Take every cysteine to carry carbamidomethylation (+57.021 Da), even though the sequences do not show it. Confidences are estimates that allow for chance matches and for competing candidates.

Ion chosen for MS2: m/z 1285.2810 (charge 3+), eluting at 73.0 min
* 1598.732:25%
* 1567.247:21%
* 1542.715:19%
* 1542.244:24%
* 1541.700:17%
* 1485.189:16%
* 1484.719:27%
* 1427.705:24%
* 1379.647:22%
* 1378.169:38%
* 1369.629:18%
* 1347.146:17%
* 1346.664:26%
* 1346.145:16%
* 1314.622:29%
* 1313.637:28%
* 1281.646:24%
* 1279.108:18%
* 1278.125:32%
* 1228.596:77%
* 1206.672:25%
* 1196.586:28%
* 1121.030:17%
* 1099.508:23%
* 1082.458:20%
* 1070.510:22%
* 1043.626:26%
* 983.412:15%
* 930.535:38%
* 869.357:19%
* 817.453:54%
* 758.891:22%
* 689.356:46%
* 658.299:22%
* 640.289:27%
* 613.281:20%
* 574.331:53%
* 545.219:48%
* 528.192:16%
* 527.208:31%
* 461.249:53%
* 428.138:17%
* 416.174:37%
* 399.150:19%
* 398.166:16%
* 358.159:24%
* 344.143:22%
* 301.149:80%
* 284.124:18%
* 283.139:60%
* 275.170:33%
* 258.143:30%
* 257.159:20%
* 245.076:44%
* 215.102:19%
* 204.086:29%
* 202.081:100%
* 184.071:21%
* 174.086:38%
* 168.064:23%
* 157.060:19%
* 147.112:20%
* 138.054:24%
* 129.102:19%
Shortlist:
1) NSVDELNNNVEAVSQTSSSSFQYM(ox)YLLKDLWQK (99%)
Monoisotopic mass: 3852.8152 Da; Explained intensity: 81%; Source protein: Fibrinogen beta chain (FGB, P02675); Taxon: Homo sapiens
Marked peaks:
* 1598.732:25% "y27++"
* 1567.247:21% "?"
* 1542.715:19% "?"
* 1542.244:24% "?"
* 1541.700:17% "?"
* 1485.189:16% "?"
* 1484.719:27% "y25++"
* 1427.705:24% "y24++"
* 1379.647:22% "?"
* 1378.169:38% "y23++"
* 1369.629:18% "y23-NH3++"
* 1347.146:17% "?"
* 1346.664:26% "?"
* 1346.145:16% "?"
* 1314.622:29% "?"
* 1313.637:28% "y22++"
* 1281.646:24% "y22-CH4SO++"
* 1279.108:18% "?"
* 1278.125:32% "y21++"
* 1228.596:77% "y20++"
* 1206.672:25% "y9"
* 1196.586:28% "y20-CH4SO++"
* 1121.030:17% "y18++"
* 1099.508:23% "b10"
* 1082.458:20% "b10-NH3"
* 1070.510:22% "y17++"
* 1043.626:26% "y8"
* 983.412:15% "b9-NH3"
* 930.535:38% "y7"
* 869.357:19% "b8-NH3"
* 817.453:54% "y6"
* 758.891:22% "y11++"
* 689.356:46% "y5"
* 658.299:22% "b6"
* 640.289:27% "b6-H2O"
* 613.281:20% "?"
* 574.331:53% "y4"
* 545.219:48% "b5"
* 528.192:16% "b5-NH3"
* 527.208:31% "b5-H2O"
* 461.249:53% "y3"
* 428.138:17% "?"
* 416.174:37% "b4"
* 399.150:19% "b4-NH3"
* 398.166:16% "b4-H2O"
* 358.159:24% "internal-DEL"
* 344.143:22% "internal-VDE"
* 301.149:80% "b3"
* 284.124:18% "b3-NH3"
* 283.139:60% "b3-H2O"
* 275.170:33% "y2"
* 258.143:30% "y2-NH3"
* 257.159:20% "y2-H2O"
* 245.076:44% "internal-DE"
* 215.102:19% "internal-VD"
* 204.086:29% "?"
* 202.081:100% "b2"
* 184.071:21% "b2-H2O"
* 174.086:38% "a2"
* 168.064:23% "?"
* 157.060:19% "?"
* 147.112:20% "y1"
* 138.054:24% "?"
* 129.102:19% "y1-H2O"

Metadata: Source species: Homo sapiens. Sample details: material: ejaculated spermatozoa. Enzymatic digestion was performed using trypsin. Acquired with HCD fragmentation.